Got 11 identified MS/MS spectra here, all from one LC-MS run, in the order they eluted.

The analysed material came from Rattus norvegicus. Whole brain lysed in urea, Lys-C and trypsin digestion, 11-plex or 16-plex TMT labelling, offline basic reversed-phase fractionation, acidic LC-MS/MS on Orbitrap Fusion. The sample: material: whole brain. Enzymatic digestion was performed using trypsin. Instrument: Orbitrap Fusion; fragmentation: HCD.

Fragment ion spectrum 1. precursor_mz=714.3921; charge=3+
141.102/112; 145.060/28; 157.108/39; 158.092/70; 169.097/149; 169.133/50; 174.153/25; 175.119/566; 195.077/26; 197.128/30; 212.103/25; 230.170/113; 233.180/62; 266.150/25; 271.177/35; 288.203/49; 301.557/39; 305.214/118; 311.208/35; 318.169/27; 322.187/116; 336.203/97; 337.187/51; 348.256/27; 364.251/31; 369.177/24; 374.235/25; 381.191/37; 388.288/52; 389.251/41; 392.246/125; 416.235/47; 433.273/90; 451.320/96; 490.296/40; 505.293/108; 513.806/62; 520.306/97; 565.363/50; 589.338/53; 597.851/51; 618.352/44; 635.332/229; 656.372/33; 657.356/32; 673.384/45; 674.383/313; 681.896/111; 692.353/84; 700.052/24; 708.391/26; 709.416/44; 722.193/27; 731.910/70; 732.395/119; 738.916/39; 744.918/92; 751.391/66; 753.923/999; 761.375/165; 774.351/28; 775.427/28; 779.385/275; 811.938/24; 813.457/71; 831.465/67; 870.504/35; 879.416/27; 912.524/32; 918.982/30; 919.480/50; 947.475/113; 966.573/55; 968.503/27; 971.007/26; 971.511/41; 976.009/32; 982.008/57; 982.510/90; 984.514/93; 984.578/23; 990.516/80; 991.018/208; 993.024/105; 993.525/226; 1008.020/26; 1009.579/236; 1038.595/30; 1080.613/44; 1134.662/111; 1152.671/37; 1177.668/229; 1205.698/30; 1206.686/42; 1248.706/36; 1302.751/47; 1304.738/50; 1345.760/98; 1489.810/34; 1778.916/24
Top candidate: (tmtpro)-SQDGSPAPAPVRPSTTLR
Assignment confidence: 99%
Molecular formula: C85[13C]7H154N26[15N]2O30; Error: -0.8 ppm
Marked peaks: 141.102: internal PA-CO, 145.060: internal GS, 157.108: y1-H2O, 158.092: y1-NH3, 169.097: internal PA, 169.133: internal PV-CO, 175.119: y1, 197.128: internal PV, 266.150: internal PAP, 271.177: y2-NH3, 288.203: y2, 305.214: intact tag, 337.187: internal PAPA, 364.251: a1, 389.251: y3, 392.246: b1, 490.296: y4, 505.293: y9-NH3++, 513.806: y9++, 520.306: b2, 589.338: y11-NH3++, 597.851: y11++, 635.332: b3, 656.372: y6-H2O, 657.356: y6-NH3, 673.384: y13-NH3++, 674.383: y6, 681.896: y13++, 692.353: b4, 708.391: precursor-H2O+++, 744.918: y15-H2O++, 751.391: a5, 753.923: y15++, 761.375: b5-H2O, 779.385: b5, 813.457: y7-NH3, 912.524: y8-NH3, 918.982: b16-NH3++, 919.480: a7, 947.475: b7, 1009.579: y9-NH3, 1080.613: y10-NH3, 1177.668: y11-NH3, 1248.706: y12-NH3, 1345.760: y13-NH3, 1489.810: y15-NH3

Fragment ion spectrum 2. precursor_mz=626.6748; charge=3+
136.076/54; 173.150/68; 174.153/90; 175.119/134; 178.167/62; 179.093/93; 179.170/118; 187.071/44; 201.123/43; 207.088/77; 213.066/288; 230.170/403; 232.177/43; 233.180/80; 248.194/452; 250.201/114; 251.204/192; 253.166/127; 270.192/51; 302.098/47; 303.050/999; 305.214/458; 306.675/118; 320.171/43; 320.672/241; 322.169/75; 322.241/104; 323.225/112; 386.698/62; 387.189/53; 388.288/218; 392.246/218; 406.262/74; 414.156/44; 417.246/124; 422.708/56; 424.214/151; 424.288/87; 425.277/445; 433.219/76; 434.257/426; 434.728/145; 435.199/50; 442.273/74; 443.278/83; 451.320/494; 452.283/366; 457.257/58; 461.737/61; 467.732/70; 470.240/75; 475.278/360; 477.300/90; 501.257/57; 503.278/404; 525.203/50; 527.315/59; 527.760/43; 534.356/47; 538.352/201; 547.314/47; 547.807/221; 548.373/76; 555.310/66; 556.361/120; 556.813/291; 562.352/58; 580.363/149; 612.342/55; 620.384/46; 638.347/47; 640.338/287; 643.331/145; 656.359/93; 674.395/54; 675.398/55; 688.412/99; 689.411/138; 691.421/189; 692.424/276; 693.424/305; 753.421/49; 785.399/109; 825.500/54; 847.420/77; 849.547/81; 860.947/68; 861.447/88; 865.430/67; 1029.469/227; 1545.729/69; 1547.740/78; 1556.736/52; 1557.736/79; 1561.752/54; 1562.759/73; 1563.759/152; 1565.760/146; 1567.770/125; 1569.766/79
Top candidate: (tmtpro)-SYTEEDLREK(tmtpro)
Assignment confidence: 99%
Molecular formula: C69[13C]14H134N16[15N]4O28; Error: -0.1 ppm
Marked peaks: 136.076: imm Y, 305.214: intact tag, 392.246: b1, 425.277: y4++, 451.320: y1, 527.315: a2, 547.314: y6++, 555.310: b2, 562.352: y2-H2O, 580.363: y2, 638.347: b3-H2O, 656.359: b3, 785.399: b4, 849.547: y4, 1029.469: b6

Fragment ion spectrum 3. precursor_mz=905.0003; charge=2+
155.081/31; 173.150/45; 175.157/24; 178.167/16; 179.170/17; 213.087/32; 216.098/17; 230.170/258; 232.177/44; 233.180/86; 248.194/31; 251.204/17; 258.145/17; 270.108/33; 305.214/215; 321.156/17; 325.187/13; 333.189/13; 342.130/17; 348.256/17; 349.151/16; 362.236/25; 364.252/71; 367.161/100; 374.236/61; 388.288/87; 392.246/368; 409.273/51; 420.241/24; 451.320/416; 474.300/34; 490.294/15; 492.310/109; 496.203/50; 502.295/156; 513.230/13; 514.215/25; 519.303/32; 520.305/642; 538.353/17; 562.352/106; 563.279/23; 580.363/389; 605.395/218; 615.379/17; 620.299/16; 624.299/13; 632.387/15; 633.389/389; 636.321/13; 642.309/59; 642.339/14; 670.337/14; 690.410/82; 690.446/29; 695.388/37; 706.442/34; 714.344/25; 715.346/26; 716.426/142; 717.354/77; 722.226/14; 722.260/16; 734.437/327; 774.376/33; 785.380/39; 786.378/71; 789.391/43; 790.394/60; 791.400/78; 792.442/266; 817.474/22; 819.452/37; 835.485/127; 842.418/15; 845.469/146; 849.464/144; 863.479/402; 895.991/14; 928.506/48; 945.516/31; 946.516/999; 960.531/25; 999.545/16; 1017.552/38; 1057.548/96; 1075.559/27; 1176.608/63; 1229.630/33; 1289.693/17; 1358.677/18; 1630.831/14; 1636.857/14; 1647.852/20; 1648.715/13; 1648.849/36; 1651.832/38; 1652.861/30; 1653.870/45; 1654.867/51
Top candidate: (tmtpro)-SQITEPGPDEK(tmtpro)
Assignment confidence: 99%
Molecular formula: C66[13C]14H131N15[15N]4O27; Error: +2.6 ppm
Marked peaks: 155.081: internal PG, 213.087: internal PD, 270.108: internal GPD, 305.214: intact tag, 342.130: internal PDE, 364.252: a1, 367.161: internal PGPD, 392.246: b1, 451.320: y1, 492.310: a2, 496.203: internal PGPDE, 502.295: b2-H2O, 520.305: b2, 562.352: y2-H2O, 580.363: y2, 605.395: a3, 615.379: b3-H2O, 633.389: b3, 695.388: y3, 706.442: a4, 716.426: b4-H2O, 734.437: b4, 792.442: y4, 835.485: a5, 845.469: b5-H2O, 849.464: y5, 863.479: b5, 895.991: precursor-H2O++, 928.506: y6-H2O, 946.516: y6, 960.531: b6, 999.545: b7-H2O, 1017.552: b7, 1057.548: y7-H2O, 1075.559: y7, 1176.608: y8, 1229.630: b9, 1289.693: y9, 1358.677: b10

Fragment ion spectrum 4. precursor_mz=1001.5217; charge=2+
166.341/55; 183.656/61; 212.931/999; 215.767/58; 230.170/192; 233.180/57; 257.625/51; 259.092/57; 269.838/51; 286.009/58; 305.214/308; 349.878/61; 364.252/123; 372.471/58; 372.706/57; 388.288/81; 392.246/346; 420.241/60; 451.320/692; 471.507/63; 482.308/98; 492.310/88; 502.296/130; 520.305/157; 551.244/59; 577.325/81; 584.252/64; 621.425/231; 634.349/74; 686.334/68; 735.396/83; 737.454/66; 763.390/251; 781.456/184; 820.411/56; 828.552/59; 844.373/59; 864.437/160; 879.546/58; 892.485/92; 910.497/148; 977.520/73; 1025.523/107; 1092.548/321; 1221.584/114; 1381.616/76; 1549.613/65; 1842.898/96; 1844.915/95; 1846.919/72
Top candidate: (tmtpro)-SQGGETLDEC(cam)GLK(tmtpro)
Assignment confidence: 99%
Molecular formula: C71[13C]14H142N18[15N]4O30S; Error: -2.3 ppm
Marked peaks: 305.214: intact tag, 364.252: a1, 392.246: b1, 451.320: y1, 492.310: a2, 502.296: b2-H2O, 520.305: b2, 577.325: b3, 621.425: y3, 634.349: b4, 735.396: a5, 763.390: b5, 781.456: y4, 864.437: b6, 892.485: y5-H2O, 910.497: y5, 977.520: b7, 1025.523: y6, 1092.548: b8, 1221.584: b9, 1381.616: b10

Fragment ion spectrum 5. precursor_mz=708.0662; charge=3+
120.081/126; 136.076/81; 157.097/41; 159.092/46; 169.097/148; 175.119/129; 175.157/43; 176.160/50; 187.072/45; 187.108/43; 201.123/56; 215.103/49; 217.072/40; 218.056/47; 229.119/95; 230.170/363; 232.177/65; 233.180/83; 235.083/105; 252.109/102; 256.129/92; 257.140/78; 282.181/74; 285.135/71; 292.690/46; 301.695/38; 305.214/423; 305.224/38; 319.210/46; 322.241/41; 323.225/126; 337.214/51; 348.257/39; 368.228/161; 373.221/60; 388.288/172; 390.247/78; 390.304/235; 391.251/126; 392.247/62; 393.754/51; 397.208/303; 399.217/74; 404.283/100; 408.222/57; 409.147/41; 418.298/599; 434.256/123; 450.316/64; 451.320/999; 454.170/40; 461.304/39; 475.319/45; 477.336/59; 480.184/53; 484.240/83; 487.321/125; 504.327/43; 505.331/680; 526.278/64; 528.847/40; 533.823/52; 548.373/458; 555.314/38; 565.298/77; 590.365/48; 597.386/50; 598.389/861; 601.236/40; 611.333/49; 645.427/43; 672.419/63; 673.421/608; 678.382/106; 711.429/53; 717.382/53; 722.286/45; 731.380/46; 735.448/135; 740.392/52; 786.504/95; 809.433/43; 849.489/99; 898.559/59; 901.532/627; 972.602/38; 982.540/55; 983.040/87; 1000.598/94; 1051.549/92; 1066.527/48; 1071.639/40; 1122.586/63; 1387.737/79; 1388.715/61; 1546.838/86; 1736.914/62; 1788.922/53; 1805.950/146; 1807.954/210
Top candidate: (tmtpro)-LSPALDVASDNHFK(tmtpro)
Assignment confidence: 99%
Molecular formula: C83[13C]14H154N20[15N]4O28; Error: +2.5 ppm
Marked peaks: 120.081: imm F, 169.097: internal PA, 187.108: internal DV-CO, 201.123: internal LD-CO, 215.103: internal DV, 229.119: internal LD, 252.109: internal NH, 256.129: internal SPA, 257.140: internal HF-CO, 282.181: internal PAL, 285.135: internal HF, 305.214: intact tag, 368.228: y3++, 390.304: a1, 397.208: internal PALD, 418.298: b1, 451.320: y1, 454.170: internal SDNH, 477.336: a2, 487.321: b2-H2O, 505.331: b2, 526.278: y6++, 598.389: y2, 611.333: y8++, 645.427: a4, 673.421: b4, 735.448: y3, 786.504: b5, 809.433: y12++, 849.489: y4, 901.532: b6, 972.602: a7, 1000.598: b7, 1051.549: y6, 1071.639: b8, 1122.586: y7, 1387.737: b11

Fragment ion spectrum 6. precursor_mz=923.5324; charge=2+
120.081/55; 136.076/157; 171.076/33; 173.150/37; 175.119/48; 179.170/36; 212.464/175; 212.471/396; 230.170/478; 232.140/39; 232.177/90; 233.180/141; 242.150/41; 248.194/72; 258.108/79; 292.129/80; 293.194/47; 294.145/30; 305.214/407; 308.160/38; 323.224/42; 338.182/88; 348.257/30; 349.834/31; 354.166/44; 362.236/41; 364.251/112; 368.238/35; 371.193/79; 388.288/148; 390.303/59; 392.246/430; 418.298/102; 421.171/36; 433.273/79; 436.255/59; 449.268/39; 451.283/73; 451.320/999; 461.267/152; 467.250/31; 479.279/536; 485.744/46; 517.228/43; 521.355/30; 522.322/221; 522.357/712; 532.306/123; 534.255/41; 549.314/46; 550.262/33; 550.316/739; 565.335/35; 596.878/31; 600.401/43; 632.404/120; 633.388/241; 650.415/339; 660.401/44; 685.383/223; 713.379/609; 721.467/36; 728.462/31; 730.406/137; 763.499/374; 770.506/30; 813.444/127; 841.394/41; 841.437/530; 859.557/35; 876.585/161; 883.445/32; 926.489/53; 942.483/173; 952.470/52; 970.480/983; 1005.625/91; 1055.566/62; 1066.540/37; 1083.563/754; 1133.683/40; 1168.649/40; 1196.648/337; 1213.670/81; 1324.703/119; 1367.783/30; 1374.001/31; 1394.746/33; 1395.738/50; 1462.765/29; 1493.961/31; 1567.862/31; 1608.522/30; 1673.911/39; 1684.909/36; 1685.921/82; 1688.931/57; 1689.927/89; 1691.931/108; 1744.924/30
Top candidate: (tmtpro)-SSAYQELLQAK(tmtpro)
Assignment confidence: 99%
Molecular formula: C70[13C]14H138N16[15N]4O25; Error: +0.5 ppm
Marked peaks: 136.076: imm Y, 242.150: internal LQ, 258.108: internal QE, 292.129: internal YQ, 305.214: intact tag, 364.251: a1, 371.193: internal QEL, 392.246: b1, 421.171: internal YQE, 451.283: a2, 451.320: y1, 461.267: b2-H2O, 479.279: b2, 522.322: a3, 522.357: y2, 532.306: b3-H2O, 534.255: internal YQEL, 550.316: b3, 632.404: y3-H2O, 633.388: y3-NH3, 650.415: y3, 685.383: a4, 713.379: b4, 763.499: y4, 813.444: a5, 841.437: b5, 859.557: y5-NH3, 876.585: y5, 942.483: a6, 952.470: b6-H2O, 970.480: b6, 1005.625: y6, 1055.566: a7, 1066.540: b7-NH3, 1083.563: b7, 1133.683: y7, 1168.649: a8, 1196.648: b8, 1324.703: b9, 1367.783: y9, 1395.738: b10

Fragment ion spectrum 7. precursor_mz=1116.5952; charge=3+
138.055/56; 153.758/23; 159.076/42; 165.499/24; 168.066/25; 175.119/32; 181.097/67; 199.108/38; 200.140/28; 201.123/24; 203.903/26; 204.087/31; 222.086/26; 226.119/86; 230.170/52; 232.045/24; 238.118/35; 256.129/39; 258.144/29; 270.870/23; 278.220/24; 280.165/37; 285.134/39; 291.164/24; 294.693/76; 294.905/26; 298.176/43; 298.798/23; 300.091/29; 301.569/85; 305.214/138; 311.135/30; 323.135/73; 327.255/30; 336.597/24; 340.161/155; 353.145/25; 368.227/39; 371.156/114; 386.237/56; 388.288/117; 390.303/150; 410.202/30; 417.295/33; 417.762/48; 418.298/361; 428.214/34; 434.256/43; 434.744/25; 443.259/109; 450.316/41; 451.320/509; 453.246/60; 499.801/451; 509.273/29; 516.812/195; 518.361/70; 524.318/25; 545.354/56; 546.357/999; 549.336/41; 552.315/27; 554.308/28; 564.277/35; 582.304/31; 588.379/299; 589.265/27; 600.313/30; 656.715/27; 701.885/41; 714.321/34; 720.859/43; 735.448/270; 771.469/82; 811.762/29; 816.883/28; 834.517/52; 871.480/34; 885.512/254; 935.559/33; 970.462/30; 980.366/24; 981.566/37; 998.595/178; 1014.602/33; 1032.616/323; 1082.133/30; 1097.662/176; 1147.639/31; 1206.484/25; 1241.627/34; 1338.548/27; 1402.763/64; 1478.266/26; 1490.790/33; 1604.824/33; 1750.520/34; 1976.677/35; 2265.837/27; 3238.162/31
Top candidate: (tmtpro)-LQPQNLVGTSTVNSDSPASDPTVFHK(tmtpro)
Assignment confidence: 99%
Molecular formula: C134[13C]14H237N35[15N]4O48; Error: -0.5 ppm
Marked peaks: 159.076: internal GT, 181.097: internal PT-H2O, 199.108: internal PT, 201.123: internal TV, 226.119: internal QP, 238.118: internal SPA-H2O, 256.129: internal SPA, 258.144: internal VGT, 280.165: internal PTV-H2O, 285.134: internal FH, 294.693: y2++, 298.176: internal PTV, 305.214: intact tag, 340.161: internal PQN, 368.227: y3++, 371.156: internal DSPA, 390.303: a1, 417.762: y4++, 418.298: b1, 451.320: y1, 453.246: internal PQNL, 516.812: y6++, 518.361: a2, 546.357: b2, 552.315: internal PQNLV, 582.304: internal PTVFH, 588.379: y2, 701.885: y10++, 735.448: y3, 771.469: b4, 834.517: y4, 885.512: b5, 935.559: y5, 981.566: b6-NH3, 998.595: b6, 1014.602: y6-H2O, 1032.616: y6, 1097.662: b7, 1147.639: y7, 1402.763: y10, 1604.824: y12

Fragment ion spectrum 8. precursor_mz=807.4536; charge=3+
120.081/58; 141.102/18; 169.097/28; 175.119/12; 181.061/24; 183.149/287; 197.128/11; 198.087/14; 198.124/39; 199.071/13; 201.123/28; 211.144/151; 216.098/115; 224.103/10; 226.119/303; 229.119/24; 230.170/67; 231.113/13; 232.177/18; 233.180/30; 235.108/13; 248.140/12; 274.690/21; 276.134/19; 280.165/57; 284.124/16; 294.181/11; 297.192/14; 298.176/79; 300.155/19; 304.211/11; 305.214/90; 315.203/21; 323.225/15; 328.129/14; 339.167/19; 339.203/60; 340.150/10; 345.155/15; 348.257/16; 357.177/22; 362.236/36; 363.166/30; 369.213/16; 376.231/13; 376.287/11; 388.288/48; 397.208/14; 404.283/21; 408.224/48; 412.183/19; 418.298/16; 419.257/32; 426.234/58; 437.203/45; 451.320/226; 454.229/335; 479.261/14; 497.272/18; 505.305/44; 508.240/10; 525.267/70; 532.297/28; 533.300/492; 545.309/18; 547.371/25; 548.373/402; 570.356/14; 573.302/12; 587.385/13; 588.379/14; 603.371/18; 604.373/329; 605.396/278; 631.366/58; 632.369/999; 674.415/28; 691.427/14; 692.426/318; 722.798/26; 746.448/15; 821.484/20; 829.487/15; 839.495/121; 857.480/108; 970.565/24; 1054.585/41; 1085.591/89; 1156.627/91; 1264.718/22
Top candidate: (tmtpro)-GGNVPQLDAPISQFSGPK(tmtpro)
Assignment confidence: 99%
Molecular formula: C96[13C]14H176N24[15N]4O32; Error: +1.4 ppm
Marked peaks: 120.081: imm F, 141.102: internal AP-CO, 169.097: internal AP, 183.149: internal PI-CO, 197.128: internal VP, 198.087: internal SQ-H2O, 198.124: internal PQ-CO, 201.123: internal IS, 211.144: internal PI, 216.098: internal SQ, 226.119: internal PQ, 229.119: internal LD, 235.108: internal FS, 248.140: internal QF-CO, 274.690: y2++, 276.134: internal QF, 280.165: internal PIS-H2O, 284.124: internal DAP, 298.176: internal PIS, 300.155: internal LDA, 305.214: intact tag, 339.203: internal PQL, 345.155: internal SQF-H2O, 357.177: internal QLD, 362.236: b1, 363.166: internal SQF, 369.213: internal APIS, 397.208: internal LDAP, 419.257: b2, 426.234: internal PISQ, 451.320: y1, 454.229: internal PQLD, 505.305: a3, 525.267: internal PQLDA, 533.300: b3, 548.373: y2, 573.302: internal PISQF, 587.385: y3-H2O, 604.373: a4, 605.396: y3, 632.369: b4, 674.415: y4-H2O, 692.426: y4, 821.484: y5-H2O, 829.487: a6, 839.495: y5, 857.480: b6, 970.565: b7, 1054.585: y7, 1085.591: b8, 1156.627: b9, 1264.718: y9

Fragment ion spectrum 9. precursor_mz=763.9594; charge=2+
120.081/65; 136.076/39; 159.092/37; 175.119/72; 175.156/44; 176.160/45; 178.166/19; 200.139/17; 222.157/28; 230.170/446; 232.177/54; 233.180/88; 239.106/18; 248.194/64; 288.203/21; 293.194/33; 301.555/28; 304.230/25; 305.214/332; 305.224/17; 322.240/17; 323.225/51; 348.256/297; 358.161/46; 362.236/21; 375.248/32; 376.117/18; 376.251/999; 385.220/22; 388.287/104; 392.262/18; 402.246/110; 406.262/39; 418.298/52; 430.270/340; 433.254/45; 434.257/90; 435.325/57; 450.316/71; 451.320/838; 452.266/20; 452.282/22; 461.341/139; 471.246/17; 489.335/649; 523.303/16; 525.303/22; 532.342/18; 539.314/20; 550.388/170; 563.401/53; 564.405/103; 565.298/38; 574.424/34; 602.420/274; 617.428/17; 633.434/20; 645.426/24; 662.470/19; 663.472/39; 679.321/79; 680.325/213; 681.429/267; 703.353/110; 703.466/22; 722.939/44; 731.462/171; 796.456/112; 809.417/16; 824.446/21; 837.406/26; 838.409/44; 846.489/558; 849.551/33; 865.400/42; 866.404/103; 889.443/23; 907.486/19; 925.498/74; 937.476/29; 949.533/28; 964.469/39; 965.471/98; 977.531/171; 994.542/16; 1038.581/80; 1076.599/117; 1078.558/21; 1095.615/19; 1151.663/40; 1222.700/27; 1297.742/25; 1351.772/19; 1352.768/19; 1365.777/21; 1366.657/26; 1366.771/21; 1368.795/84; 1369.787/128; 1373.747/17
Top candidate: (tmtpro)-AILEDMVK(tmtpro)
Assignment confidence: 99%
Molecular formula: C56[13C]14H121N11[15N]4O19S; Error: +0.5 ppm
Marked peaks: 305.214: intact tag, 348.256: a1, 358.161: internal LED, 376.117: internal EDM, 376.251: b1, 451.320: y1, 461.341: a2, 471.246: internal ILED, 489.335: b2, 550.388: y2, 574.424: a3, 602.420: b3, 681.429: y3, 703.466: a4, 731.462: b4, 796.456: y4, 846.489: b5, 907.486: y5-H2O, 925.498: y5, 949.533: a6, 977.531: b6, 1038.581: y6, 1076.599: b7, 1151.663: y7

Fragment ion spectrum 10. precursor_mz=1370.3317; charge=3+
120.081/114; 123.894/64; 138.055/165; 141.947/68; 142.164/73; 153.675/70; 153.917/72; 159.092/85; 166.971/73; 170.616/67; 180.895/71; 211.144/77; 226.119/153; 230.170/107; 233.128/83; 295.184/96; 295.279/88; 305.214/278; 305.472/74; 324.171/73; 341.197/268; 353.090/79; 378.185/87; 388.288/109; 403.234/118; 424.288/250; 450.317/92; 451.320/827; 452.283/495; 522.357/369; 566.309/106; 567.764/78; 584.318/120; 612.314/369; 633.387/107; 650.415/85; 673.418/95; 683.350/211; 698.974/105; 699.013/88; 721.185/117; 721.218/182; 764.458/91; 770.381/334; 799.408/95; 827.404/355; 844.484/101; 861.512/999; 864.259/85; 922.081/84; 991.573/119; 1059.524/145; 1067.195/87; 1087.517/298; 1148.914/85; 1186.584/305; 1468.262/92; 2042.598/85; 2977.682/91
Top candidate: (tmtpro)-FC(cam)ASGPYVGEDC(cam)PQWM(ox)VPITISTSEDPNQAK(tmtpro)
Assignment confidence: 90%
Molecular formula: C167[13C]14H276N40[15N]4O58S3; Error: +5.3 ppm
Marked peaks: 120.081: imm F, 159.092: imm W, 211.144: internal PI, 226.119: internal PQ, 305.214: intact tag, 424.288: a1, 451.320: y1, 452.283: b1, 522.357: y2, 584.318: a2, 612.314: b2, 633.387: y3-NH3, 650.415: y3, 683.350: b3, 764.458: y4, 770.381: b4, 799.408: a5, 827.404: b5, 844.484: y5-NH3, 861.512: y5, 1059.524: a7, 1087.517: b7, 1186.584: b8

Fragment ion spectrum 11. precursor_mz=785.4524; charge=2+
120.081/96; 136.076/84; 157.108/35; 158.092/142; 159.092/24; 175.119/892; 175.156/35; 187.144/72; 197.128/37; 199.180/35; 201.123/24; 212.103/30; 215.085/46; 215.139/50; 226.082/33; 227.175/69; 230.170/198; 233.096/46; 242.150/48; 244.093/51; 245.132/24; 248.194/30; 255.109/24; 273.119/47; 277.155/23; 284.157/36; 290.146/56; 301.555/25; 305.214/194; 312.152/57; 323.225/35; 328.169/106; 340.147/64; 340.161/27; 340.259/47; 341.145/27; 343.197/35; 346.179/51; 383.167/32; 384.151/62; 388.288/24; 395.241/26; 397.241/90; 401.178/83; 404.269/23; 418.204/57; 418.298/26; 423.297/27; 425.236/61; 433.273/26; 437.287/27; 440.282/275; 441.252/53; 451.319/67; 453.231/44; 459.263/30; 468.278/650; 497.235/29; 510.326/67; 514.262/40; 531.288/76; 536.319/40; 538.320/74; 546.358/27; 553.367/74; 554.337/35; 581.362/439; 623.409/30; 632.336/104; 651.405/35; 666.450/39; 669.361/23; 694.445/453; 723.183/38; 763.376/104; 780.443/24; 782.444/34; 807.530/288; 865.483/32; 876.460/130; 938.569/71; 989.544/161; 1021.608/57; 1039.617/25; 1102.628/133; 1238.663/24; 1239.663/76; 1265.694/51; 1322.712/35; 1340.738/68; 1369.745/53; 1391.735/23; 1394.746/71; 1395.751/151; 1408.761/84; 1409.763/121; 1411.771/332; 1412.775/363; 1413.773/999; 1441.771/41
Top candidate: (tmtpro)-YIILMTLQDR
Assignment confidence: 99%
Molecular formula: C65[13C]7H121N15[15N]2O19S; Error: -1.2 ppm
Marked peaks: 136.076: imm Y, 157.108: y1-H2O, 158.092: y1-NH3, 175.119: y1, 187.144: internal TL-CO, 197.128: internal TL-H2O, 199.180: internal II-CO, 215.085: internal MT-H2O, 215.139: internal TL, 227.175: internal II, 233.096: internal MT, 242.150: internal LQ, 244.093: internal QD, 245.132: internal LM, 273.119: y2-NH3, 290.146: y2, 305.214: intact tag, 328.169: internal LMT-H2O, 340.259: internal IIL, 343.197: internal TLQ, 346.179: internal LMT, 401.178: y3-NH3, 418.204: y3, 440.282: a1, 459.263: internal ILMT, 468.278: b1, 514.262: y4-NH3, 531.288: y4, 553.367: a2, 581.362: b2, 632.336: y5, 666.450: a3, 694.445: b3, 763.376: y6, 807.530: b4, 876.460: y7, 938.569: b5, 989.544: y8, 1021.608: b6-H2O, 1039.617: b6, 1102.628: y9